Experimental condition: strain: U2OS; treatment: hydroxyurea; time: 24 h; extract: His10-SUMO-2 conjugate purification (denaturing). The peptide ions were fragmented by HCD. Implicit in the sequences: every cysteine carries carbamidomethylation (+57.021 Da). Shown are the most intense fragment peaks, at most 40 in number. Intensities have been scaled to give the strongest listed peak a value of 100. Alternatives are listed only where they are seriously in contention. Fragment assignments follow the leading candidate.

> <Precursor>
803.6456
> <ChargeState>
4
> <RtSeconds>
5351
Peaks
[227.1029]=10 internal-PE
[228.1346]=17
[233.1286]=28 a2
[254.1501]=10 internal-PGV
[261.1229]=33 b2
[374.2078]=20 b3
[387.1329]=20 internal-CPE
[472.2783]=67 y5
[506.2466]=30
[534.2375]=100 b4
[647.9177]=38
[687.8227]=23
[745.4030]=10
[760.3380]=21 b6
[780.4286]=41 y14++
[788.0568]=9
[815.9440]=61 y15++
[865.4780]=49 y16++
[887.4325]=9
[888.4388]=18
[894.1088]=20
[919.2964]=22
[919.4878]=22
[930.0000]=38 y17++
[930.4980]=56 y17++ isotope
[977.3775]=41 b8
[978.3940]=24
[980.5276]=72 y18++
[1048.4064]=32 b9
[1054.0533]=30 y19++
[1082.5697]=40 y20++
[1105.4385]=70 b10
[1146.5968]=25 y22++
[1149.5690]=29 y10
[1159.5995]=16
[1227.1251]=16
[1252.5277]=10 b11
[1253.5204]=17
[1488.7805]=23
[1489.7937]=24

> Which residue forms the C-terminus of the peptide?
L/I, leucine or isoleucine.

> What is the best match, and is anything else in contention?
PYLCPECGAGFTEVAALLLHRSCHPGVSL, probability 0.99